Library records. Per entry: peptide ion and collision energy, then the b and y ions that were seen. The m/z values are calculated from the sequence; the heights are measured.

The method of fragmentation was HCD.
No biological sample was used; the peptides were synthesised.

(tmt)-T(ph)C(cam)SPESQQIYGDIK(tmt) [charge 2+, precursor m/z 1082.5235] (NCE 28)
m_z:376.276 | rel_int:460 | id:y1
m_z:411.184 | rel_int:340 | id:b1
m_z:489.360 | rel_int:1000 | id:y2
m_z:571.215 | rel_int:90 | id:b2
m_z:604.387 | rel_int:80 | id:y3
m_z:658.247 | rel_int:220 | id:b3
m_z:661.408 | rel_int:300 | id:y4
m_z:753.904 | rel_int:40 | id:y11++
m_z:755.300 | rel_int:20 | id:b4
m_z:824.472 | rel_int:380 | id:y5
m_z:884.342 | rel_int:120 | id:b5
m_z:937.556 | rel_int:150 | id:y6
m_z:1065.614 | rel_int:120 | id:y7
m_z:1099.433 | rel_int:40 | id:b7
m_z:1193.673 | rel_int:80 | id:y8
m_z:1227.491 | rel_int:60 | id:b8
m_z:1280.705 | rel_int:150 | id:y9
m_z:1340.575 | rel_int:90 | id:b9
m_z:1409.747 | rel_int:20 | id:y10
m_z:1503.639 | rel_int:50 | id:b10
m_z:1506.800 | rel_int:290 | id:y11
m_z:1560.660 | rel_int:20 | id:b11
m_z:1593.832 | rel_int:80 | id:y12
m_z:1675.687 | rel_int:150 | id:b12
m_z:1753.863 | rel_int:100 | id:y13
m_z:1788.771 | rel_int:30 | id:b13

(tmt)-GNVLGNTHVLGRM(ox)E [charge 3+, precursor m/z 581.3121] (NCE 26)
m_z:295.096 | rel_int:31 | id:y2
m_z:429.219 | rel_int:250 | id:y7++
m_z:479.742 | rel_int:94 | id:y8++
m_z:500.303 | rel_int:156 | id:b3
m_z:508.218 | rel_int:281 | id:y4
m_z:511.783 | rel_int:1000 | id:b8++
m_z:536.764 | rel_int:62 | id:y9++
m_z:561.317 | rel_int:969 | id:b9++
m_z:565.275 | rel_int:62 | id:y10++
m_z:613.387 | rel_int:125 | id:b4
m_z:617.859 | rel_int:312 | id:b10++
m_z:621.302 | rel_int:656 | id:y5
m_z:646.370 | rel_int:31 | id:b11++
m_z:670.409 | rel_int:94 | id:b5
m_z:720.371 | rel_int:406 | id:y6
m_z:724.420 | rel_int:62 | id:b12++
m_z:784.451 | rel_int:125 | id:b6
m_z:857.430 | rel_int:94 | id:y7
m_z:885.499 | rel_int:188 | id:b7

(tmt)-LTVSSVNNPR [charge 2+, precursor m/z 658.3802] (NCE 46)
m_z:175.119 | rel_int:951 | id:y1
m_z:272.172 | rel_int:1000 | id:y2
m_z:300.167 | rel_int:33 | id:y5++
m_z:343.254 | rel_int:902 | id:b1
m_z:386.215 | rel_int:180 | id:y3
m_z:444.302 | rel_int:967 | id:b2
m_z:500.258 | rel_int:180 | id:y4
m_z:543.370 | rel_int:492 | id:b3
m_z:599.326 | rel_int:82 | id:y5
m_z:630.402 | rel_int:656 | id:b4
m_z:686.358 | rel_int:131 | id:y6
m_z:717.434 | rel_int:705 | id:b5
m_z:773.390 | rel_int:197 | id:y7
m_z:816.503 | rel_int:148 | id:b6
m_z:872.458 | rel_int:164 | id:y8
m_z:930.546 | rel_int:180 | id:b7
m_z:973.506 | rel_int:295 | id:y9
m_z:1044.589 | rel_int:33 | id:b8

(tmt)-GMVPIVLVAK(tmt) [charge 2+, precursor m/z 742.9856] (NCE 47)
m_z:287.192 | rel_int:620 | id:b1
m_z:376.276 | rel_int:220 | id:y1
m_z:418.232 | rel_int:1000 | id:b2
m_z:447.313 | rel_int:220 | id:y2
m_z:517.301 | rel_int:440 | id:b3
m_z:546.381 | rel_int:110 | id:y3
m_z:614.353 | rel_int:40 | id:b4
m_z:659.465 | rel_int:60 | id:y4
m_z:727.437 | rel_int:110 | id:b5
m_z:758.534 | rel_int:30 | id:y5
m_z:826.506 | rel_int:60 | id:b6
m_z:939.590 | rel_int:20 | id:b7
m_z:968.671 | rel_int:20 | id:y7

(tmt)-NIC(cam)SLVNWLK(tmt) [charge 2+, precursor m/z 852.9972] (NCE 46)
m_z:344.213 | rel_int:1000 | id:b1
m_z:376.276 | rel_int:430 | id:y1
m_z:457.297 | rel_int:310 | id:b2
m_z:489.360 | rel_int:210 | id:y2
m_z:617.328 | rel_int:360 | id:b3
m_z:675.439 | rel_int:90 | id:y3
m_z:704.360 | rel_int:470 | id:b4
m_z:817.444 | rel_int:250 | id:b5
m_z:888.550 | rel_int:50 | id:y5
m_z:916.512 | rel_int:100 | id:b6
m_z:1030.555 | rel_int:90 | id:b7

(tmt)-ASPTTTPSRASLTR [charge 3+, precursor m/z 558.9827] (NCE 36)
m_z:175.119 | rel_int:1000 | id:y1
m_z:276.167 | rel_int:50 | id:y2
m_z:301.207 | rel_int:280 | id:b1
m_z:352.214 | rel_int:30 | id:y6++
m_z:388.239 | rel_int:560 | id:b2
m_z:389.251 | rel_int:110 | id:y3
m_z:395.730 | rel_int:10 | id:y7++
m_z:444.257 | rel_int:180 | id:y8++
m_z:476.283 | rel_int:110 | id:y4
m_z:494.780 | rel_int:70 | id:y9++
m_z:545.304 | rel_int:120 | id:y10++
m_z:547.320 | rel_int:350 | id:y5
m_z:564.814 | rel_int:140 | id:b9++
m_z:586.340 | rel_int:400 | id:b4
m_z:595.828 | rel_int:30 | id:y11++
m_z:600.333 | rel_int:30 | id:b10++
m_z:643.849 | rel_int:140 | id:b11++
m_z:644.354 | rel_int:450 | id:y12++
m_z:687.387 | rel_int:430 | id:b5
m_z:687.870 | rel_int:390 | id:y13++
m_z:700.391 | rel_int:220 | id:b12++
m_z:750.915 | rel_int:480 | id:b13++
m_z:788.435 | rel_int:280 | id:b6
m_z:790.453 | rel_int:30 | id:y7
m_z:887.506 | rel_int:50 | id:y8
m_z:972.520 | rel_int:70 | id:b8
m_z:988.553 | rel_int:10 | id:y9

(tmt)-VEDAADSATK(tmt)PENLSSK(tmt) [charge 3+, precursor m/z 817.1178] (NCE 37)
m_z:329.239 | rel_int:471 | id:b1
m_z:376.276 | rel_int:235 | id:y1
m_z:458.281 | rel_int:294 | id:b2
m_z:463.308 | rel_int:294 | id:y2
m_z:550.340 | rel_int:471 | id:y3
m_z:573.308 | rel_int:1000 | id:b3
m_z:644.345 | rel_int:177 | id:b4
m_z:663.424 | rel_int:177 | id:y4
m_z:680.914 | rel_int:177 | id:y8++
m_z:715.382 | rel_int:235 | id:b5
m_z:723.896 | rel_int:765 | id:b10++
m_z:731.438 | rel_int:235 | id:y9++
m_z:766.956 | rel_int:59 | id:y10++
m_z:777.467 | rel_int:294 | id:y5
m_z:810.472 | rel_int:765 | id:y11++
m_z:830.409 | rel_int:647 | id:b6
m_z:836.943 | rel_int:177 | id:b12++
m_z:867.986 | rel_int:59 | id:y12++
m_z:893.965 | rel_int:177 | id:b13++
m_z:903.504 | rel_int:59 | id:y13++
m_z:917.441 | rel_int:118 | id:b7
m_z:939.023 | rel_int:294 | id:y14++
m_z:988.478 | rel_int:118 | id:b8
m_z:996.536 | rel_int:118 | id:y15++
m_z:1003.562 | rel_int:882 | id:y7
m_z:1061.057 | rel_int:118 | id:y16++
m_z:1089.526 | rel_int:59 | id:b9

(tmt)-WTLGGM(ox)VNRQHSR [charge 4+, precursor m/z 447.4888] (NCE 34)
m_z:175.119 | rel_int:179 | id:y1
m_z:262.151 | rel_int:54 | id:y2
m_z:342.188 | rel_int:36 | id:y5++
m_z:367.517 | rel_int:36 | id:y9+++
m_z:386.525 | rel_int:36 | id:y10+++
m_z:399.210 | rel_int:196 | id:y3
m_z:416.250 | rel_int:303 | id:b1
m_z:448.744 | rel_int:286 | id:y7++
m_z:517.297 | rel_int:1000 | id:b2
m_z:522.262 | rel_int:71 | id:y8++
m_z:527.268 | rel_int:54 | id:y4
m_z:538.279 | rel_int:54 | id:b12+++
m_z:550.773 | rel_int:107 | id:y9++
m_z:579.283 | rel_int:786 | id:y10++
m_z:630.381 | rel_int:89 | id:b3
m_z:635.825 | rel_int:54 | id:y11++
m_z:687.403 | rel_int:36 | id:b4
m_z:744.424 | rel_int:54 | id:b5

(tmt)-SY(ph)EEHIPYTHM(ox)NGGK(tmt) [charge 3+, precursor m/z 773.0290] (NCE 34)
m_z:376.276 | rel_int:50 | id:y1
m_z:433.297 | rel_int:60 | id:y2
m_z:444.732 | rel_int:210 | id:y6++
m_z:478.192 | rel_int:680 | id:b5++
m_z:490.319 | rel_int:200 | id:y3
m_z:495.255 | rel_int:150 | id:y7++
m_z:534.734 | rel_int:220 | id:b6++
m_z:576.787 | rel_int:40 | id:y8++
m_z:583.260 | rel_int:60 | id:b7++
m_z:604.362 | rel_int:400 | id:y4
m_z:625.313 | rel_int:1000 | id:y9++
m_z:664.792 | rel_int:90 | id:b8++
m_z:681.856 | rel_int:90 | id:y10++
m_z:689.274 | rel_int:40 | id:b3
m_z:751.397 | rel_int:300 | id:y5
m_z:783.845 | rel_int:70 | id:b10++
m_z:818.317 | rel_int:210 | id:b4
m_z:857.363 | rel_int:50 | id:b11++
m_z:888.456 | rel_int:80 | id:y6
m_z:955.376 | rel_int:540 | id:b5
m_z:989.504 | rel_int:80 | id:y7
m_z:1068.460 | rel_int:490 | id:b6
m_z:1249.620 | rel_int:90 | id:y9
m_z:1328.576 | rel_int:30 | id:b8